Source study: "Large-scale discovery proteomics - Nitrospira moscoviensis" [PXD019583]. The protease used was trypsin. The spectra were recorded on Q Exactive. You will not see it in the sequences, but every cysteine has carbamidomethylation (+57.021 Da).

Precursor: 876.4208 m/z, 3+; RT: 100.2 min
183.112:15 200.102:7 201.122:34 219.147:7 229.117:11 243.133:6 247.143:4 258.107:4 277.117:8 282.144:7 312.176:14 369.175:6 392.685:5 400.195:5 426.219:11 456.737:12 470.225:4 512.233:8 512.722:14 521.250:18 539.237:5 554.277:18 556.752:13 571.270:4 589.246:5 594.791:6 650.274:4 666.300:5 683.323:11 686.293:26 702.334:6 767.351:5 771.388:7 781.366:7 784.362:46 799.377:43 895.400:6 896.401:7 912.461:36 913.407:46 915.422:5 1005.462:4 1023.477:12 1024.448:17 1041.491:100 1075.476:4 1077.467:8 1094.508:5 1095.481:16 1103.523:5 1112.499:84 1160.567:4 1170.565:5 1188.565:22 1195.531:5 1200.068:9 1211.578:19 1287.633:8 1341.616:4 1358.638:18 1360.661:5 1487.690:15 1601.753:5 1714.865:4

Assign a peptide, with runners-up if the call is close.
EVPPSSTTDLIEFVAQETEQNHR - very high, 99%

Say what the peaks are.
312.176 y2, 426.219 y3, 554.277 y4, 683.323 y5, 784.362 y6, 392.685 y6++, 913.407 y7, 1112.499 y9, 556.752 y9++, 1211.578 y10, 1358.638 y11, 1487.690 y12, 1200.068 y21++, 229.117 b2, 799.377 b8, 1714.865 b16, 666.300 y5-NH3, 767.351 y6-NH3, 895.400 y7-H2O, 1024.448 y8-NH3, 512.233 y8-H2O++, 512.722 y8-NH3++, 1094.508 y9-H2O, 1095.481 y9-NH3, 1341.616 y11-NH3, 781.366 b8-H2O, 896.401 b9-H2O, 201.122 a2, 771.388 a8, 200.102 int AQ, 219.147 int FV-CO, 243.133 int IE, 247.143 int FV, 258.107 int QE, 277.117 int EF, 282.144 int PPS, 369.175 int PPSS, 470.225 int PPSST, 571.270 int PPSSTT, 589.246 int PSSTTD

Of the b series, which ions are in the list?
b2, b8 and b16.

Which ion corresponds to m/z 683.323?
At m/z 683.323 the ion is y5, which denotes the last 5 residues (EQNHR), charge 1+.

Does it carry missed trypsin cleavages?
There are none.

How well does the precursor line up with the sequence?
Using the theoretical m/z of 876.4243, one obtains an error of -4.0 ppm.